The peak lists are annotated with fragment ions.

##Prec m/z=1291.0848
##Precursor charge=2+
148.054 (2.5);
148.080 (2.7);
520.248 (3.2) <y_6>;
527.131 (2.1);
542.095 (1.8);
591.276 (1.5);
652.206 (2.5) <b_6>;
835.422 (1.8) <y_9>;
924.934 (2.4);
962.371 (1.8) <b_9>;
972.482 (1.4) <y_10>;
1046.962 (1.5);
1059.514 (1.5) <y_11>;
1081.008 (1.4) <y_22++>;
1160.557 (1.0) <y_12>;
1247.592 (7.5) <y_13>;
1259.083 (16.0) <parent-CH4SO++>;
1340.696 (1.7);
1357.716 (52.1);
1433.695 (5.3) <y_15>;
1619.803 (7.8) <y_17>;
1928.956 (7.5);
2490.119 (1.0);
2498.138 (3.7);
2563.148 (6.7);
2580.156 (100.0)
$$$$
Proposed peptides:
  M(ox)SGEC(cam)APNVSVSVSTSHTTISGGGSR (highly likely)
Modifications: oxidation on M1 and carbamidomethylation on C5 | Monoisotopic mass: 2580.1544 Da | Precursor mass error: +0.2 ppm | Explained intensity: 22% | Bond coverage: 10 of 25 | Stretches of unproven order: M1-E4, C5-A6, P7-V9, S10-V11, S12-V13, T18-I20, S21-R26

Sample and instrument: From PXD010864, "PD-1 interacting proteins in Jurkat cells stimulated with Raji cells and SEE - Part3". Organism of origin: Homo sapiens. The sample: strain: Jurkat T cells with Raji B cells; material: cell lysate; extract: Strep-Tactin affinity purification of PD-1 complexes. Enzyme used for proteolysis: trypsin. Data acquired on Orbitrap Fusion Lumos. Note that fragments of known charge are reported as if singly charged.